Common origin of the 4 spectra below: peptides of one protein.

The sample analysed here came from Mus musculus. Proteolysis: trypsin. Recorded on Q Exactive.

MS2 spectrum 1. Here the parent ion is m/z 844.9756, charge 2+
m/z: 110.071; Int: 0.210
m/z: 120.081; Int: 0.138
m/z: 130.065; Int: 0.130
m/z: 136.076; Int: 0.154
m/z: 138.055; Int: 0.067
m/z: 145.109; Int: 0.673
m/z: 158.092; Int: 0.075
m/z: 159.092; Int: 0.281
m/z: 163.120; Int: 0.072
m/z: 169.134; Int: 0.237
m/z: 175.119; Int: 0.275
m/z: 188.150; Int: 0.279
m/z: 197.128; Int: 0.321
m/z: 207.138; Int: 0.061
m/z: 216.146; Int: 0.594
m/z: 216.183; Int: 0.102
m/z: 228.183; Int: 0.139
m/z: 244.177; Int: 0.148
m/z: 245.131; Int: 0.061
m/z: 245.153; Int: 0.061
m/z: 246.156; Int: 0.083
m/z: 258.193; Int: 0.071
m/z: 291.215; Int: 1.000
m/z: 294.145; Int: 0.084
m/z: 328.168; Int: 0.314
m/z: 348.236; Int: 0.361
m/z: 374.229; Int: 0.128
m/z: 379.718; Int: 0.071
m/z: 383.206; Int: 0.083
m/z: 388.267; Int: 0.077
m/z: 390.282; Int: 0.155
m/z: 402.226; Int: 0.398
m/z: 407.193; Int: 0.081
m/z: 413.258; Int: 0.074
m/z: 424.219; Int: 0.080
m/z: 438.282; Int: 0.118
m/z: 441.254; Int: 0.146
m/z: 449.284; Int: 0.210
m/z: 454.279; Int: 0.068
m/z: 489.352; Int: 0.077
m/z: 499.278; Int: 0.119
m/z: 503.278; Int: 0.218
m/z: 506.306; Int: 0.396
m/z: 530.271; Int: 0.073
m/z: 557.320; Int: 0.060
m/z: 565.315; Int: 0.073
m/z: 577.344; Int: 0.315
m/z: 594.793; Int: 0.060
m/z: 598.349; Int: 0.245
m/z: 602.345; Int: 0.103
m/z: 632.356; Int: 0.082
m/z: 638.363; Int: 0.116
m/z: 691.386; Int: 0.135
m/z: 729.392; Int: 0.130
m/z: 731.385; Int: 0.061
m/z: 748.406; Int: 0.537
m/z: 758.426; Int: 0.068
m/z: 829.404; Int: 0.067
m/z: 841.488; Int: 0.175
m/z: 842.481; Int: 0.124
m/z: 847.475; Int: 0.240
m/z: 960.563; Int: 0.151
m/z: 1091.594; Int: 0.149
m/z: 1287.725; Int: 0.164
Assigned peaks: [(291.22, "y1+"), (145.11, "cleaved tag"), (216.15, "b1+"), (748.41, "y7+"), (402.23, "b2+"), (506.31, "y4+"), (348.24, "y2+"), (197.13, "internal PV"), (577.34, "y5+"), (328.17, "internal PVM"), (159.09, "immonium W"), (188.15, "a1+"), (598.35, "b4+"), (847.48, "y8+"), (169.13, "internal PV-CO"), (449.28, "y3+"), (1287.73, "y12+"), (960.56, "y9+"), (1091.59, "y10+"), (441.25, "internal PVML"), (691.39, "y6+"), (729.39, "b5+"), (374.23, "a2+"), (842.48, "b6+"), (499.28, "b3+"), (383.21, "internal WPV"), (245.13, "internal ML"), (731.39, "y7-NH3+")]
First choice: [iTRAQ4plex]-AWPVMLVGNAGTGK[iTRAQ4plex]
ID confidence: 99%

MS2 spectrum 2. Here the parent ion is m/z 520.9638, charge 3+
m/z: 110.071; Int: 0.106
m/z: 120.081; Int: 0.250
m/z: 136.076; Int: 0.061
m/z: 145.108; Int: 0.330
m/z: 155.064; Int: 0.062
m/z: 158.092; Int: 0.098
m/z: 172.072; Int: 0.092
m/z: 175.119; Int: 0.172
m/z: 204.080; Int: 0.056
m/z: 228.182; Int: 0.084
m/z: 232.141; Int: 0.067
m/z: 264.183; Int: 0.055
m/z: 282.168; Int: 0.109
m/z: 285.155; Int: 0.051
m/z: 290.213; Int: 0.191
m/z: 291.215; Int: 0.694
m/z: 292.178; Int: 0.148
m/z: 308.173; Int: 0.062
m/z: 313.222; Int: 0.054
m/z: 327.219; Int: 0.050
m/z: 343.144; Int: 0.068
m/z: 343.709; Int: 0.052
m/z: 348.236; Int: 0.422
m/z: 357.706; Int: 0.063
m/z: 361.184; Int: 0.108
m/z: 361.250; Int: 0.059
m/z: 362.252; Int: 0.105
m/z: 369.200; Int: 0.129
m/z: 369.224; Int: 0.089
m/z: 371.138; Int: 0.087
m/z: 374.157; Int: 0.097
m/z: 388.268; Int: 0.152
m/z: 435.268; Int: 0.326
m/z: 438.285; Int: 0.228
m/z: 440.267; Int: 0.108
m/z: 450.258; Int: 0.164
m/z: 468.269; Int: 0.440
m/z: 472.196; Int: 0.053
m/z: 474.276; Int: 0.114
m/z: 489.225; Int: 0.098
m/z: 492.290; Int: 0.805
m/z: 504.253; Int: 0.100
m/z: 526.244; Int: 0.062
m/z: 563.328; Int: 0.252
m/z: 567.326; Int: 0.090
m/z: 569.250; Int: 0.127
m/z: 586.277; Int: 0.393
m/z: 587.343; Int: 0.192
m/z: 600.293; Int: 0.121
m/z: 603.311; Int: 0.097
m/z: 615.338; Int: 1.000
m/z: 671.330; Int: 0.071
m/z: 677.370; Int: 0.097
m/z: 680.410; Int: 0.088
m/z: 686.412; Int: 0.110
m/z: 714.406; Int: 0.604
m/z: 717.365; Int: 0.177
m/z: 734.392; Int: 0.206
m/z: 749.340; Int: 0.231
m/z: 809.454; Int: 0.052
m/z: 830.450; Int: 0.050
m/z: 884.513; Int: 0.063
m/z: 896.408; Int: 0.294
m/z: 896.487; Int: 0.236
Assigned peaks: [(615.34, "b4+"), (492.29, "y4+"), (291.22, "y1+"), (714.41, "b5+"), (468.27, "b3+"), (348.24, "y2+"), (145.11, "cleaved tag"), (435.27, "y3+"), (563.33, "y5+"), (120.08, "immonium F"), (734.39, "y7+"), (587.34, "a4+"), (717.37, "y7-NH3+"), (450.26, "b3-H2O+"), (369.20, "b2+"), (474.28, "y4-H2O+"), (686.41, "a5+"), (282.17, "b1+"), (110.07, "immonium H"), (677.37, "y6+"), (172.07, "internal GN"), (357.71, "b5++"), (884.51, "b7+"), (308.17, "b4++"), (285.16, "internal IGN"), (830.45, "y8-NH3+")]
First choice: [iTRAQ4plex]-HSVFVIGNAGSGK[iTRAQ4plex]
ID confidence: 99%

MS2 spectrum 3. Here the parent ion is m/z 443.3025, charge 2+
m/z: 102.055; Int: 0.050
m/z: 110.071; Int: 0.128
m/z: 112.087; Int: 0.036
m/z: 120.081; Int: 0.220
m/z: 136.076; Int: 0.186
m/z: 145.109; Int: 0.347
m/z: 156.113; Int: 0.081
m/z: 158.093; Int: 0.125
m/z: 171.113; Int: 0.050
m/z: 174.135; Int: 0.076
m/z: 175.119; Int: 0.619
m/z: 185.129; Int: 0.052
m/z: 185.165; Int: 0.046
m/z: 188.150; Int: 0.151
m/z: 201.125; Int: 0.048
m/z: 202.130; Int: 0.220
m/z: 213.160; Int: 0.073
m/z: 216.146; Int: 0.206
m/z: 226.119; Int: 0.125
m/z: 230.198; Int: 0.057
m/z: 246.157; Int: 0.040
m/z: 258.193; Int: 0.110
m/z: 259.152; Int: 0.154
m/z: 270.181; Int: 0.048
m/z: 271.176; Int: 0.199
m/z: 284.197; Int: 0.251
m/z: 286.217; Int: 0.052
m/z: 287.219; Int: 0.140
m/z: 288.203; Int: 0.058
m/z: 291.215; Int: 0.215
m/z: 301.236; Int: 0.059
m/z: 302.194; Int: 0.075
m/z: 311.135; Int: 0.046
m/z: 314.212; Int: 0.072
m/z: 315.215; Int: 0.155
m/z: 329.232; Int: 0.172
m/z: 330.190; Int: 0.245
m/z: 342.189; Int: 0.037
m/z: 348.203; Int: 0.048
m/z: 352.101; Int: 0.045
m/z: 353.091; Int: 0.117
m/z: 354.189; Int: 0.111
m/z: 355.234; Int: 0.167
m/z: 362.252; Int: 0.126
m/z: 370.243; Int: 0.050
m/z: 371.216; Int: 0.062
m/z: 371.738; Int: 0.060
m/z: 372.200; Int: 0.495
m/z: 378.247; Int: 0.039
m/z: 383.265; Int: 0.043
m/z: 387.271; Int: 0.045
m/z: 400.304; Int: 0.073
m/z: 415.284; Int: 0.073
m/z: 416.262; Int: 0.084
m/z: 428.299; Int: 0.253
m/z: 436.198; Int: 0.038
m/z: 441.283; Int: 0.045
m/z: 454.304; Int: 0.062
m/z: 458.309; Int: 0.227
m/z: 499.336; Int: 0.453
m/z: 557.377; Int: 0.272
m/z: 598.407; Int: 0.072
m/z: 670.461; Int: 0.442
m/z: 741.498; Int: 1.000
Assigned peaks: [(175.12, "y1+"), (499.34, "b4+"), (670.46, "y6+"), (145.11, "cleaved tag"), (557.38, "y5+"), (428.30, "b3+"), (284.20, "internal LVA"), (458.31, "y4+"), (216.15, "b1+"), (271.18, "y2-NH3+"), (329.23, "b2+"), (188.15, "a1+"), (158.09, "y1-NH3+"), (400.30, "a3+"), (598.41, "b5+"), (301.24, "a2+"), (288.20, "y2+"), (370.24, "y3-NH3+"), (270.18, "internal VAV"), (441.28, "y4-NH3+"), (387.27, "y3+"), (383.27, "internal LVAV"), (112.09, "immonium R-NH3")]
First choice: [iTRAQ4plex]-ALVAVLR
ID confidence: 99%

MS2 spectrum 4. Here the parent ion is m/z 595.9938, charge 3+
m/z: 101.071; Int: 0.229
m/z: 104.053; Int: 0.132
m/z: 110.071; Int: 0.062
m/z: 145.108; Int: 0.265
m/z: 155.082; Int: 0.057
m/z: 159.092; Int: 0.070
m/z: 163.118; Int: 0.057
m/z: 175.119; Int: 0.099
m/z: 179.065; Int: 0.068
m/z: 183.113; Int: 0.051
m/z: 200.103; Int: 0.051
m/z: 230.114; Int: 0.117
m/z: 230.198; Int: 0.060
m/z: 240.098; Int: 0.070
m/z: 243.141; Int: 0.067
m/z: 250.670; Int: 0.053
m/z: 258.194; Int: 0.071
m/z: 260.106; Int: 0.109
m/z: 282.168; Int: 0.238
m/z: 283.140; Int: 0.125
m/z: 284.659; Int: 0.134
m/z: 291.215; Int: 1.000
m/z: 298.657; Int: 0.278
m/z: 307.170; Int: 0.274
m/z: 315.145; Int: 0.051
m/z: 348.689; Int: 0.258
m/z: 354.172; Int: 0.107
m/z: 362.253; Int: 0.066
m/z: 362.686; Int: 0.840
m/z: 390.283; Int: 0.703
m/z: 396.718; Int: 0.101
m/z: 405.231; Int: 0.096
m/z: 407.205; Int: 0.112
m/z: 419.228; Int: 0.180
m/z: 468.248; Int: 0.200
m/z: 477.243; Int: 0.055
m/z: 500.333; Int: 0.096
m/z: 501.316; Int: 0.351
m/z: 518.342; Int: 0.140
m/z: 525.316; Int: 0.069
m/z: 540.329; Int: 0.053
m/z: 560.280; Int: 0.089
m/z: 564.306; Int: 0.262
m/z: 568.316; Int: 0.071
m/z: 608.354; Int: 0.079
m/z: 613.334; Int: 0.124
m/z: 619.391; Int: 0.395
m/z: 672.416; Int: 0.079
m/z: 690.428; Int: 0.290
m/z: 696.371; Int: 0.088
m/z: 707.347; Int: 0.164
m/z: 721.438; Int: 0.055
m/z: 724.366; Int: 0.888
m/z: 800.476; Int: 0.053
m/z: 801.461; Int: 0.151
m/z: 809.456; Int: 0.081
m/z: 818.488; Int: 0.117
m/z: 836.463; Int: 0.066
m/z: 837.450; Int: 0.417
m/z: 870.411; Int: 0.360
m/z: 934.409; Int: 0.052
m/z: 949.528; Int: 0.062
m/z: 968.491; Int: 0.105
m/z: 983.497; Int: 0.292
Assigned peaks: [(291.22, "y1+"), (724.37, "b4+"), (362.69, "b4++"), (390.28, "y2+"), (837.45, "b5+"), (619.39, "y4+"), (501.32, "y3-NH3+"), (690.43, "y5+"), (298.66, "b3++"), (145.11, "cleaved tag"), (282.17, "b1+"), (101.07, "immonium Q"), (468.25, "b2+"), (419.23, "b5++"), (801.46, "y6-NH3+"), (518.34, "y3+"), (104.05, "immonium M"), (818.49, "y6+"), (230.11, "internal TQ"), (260.11, "internal MQ"), (354.17, "b4-NH3++"), (968.49, "b6+"), (500.33, "y3-H2O+"), (696.37, "a4+"), (809.46, "a5+"), (672.42, "y5-H2O+"), (568.32, "a3+"), (159.09, "immonium W"), (949.53, "y7+"), (110.07, "immonium H"), (800.48, "y6-H2O+"), (315.15, "internal WQ"), (200.10, "internal QA")]
First choice: [iTRAQ4plex]-HWQQLMQATQVK[iTRAQ4plex]
ID confidence: 99%

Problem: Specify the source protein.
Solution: Dynein axonemal heavy chain 17 (Dnah17, Q69Z23).